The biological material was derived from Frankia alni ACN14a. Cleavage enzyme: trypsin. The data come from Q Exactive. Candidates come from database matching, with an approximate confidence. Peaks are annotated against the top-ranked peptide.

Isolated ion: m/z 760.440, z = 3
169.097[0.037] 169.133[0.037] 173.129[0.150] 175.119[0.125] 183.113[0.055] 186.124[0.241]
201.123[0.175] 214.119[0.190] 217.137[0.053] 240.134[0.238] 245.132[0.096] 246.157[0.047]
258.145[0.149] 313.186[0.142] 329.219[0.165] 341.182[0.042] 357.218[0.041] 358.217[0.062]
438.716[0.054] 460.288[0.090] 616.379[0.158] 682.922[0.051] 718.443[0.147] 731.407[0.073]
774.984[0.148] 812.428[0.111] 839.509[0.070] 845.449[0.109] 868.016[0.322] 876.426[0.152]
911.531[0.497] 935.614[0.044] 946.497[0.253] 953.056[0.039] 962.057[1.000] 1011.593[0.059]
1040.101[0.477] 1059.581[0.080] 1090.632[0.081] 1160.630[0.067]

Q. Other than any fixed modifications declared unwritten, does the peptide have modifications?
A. No, none to report.

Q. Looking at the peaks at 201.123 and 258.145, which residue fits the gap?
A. gap=57.022; residue=glycine (G); residue mass=57.021

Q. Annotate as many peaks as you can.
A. y19++ = 962.057, y18++ = 911.531, y21++ = 1040.101, y17++ = 868.016, b3-H2O = 240.134, b2 = 201.123, a4 = 329.219, a2 = 173.129, b3 = 258.145, y15++ = 774.984, y14++ = 718.443, y1 = 175.119, y22++ = 1090.632, y16++ = 839.509, y20++ = 1011.593, b2-H2O = 183.113, y13++ = 682.922, y9 = 935.614, b4 = 357.218, y19-H2O++ = 953.056, int(PA) = 169.097

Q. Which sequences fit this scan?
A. VTGVTSGEIASSVRPLPAGLVIR (confidence 0.99)
Likely interfering peptide: NVVIDQSYGAATITNDGVTIAR (3+), giving b2 = 214.119, y2 = 246.157, b3 = 313.186, y4 = 460.288, y6 = 616.379, y7 = 731.407, y8 = 845.449, y9 = 946.497, y10 = 1059.581, y11 = 1160.630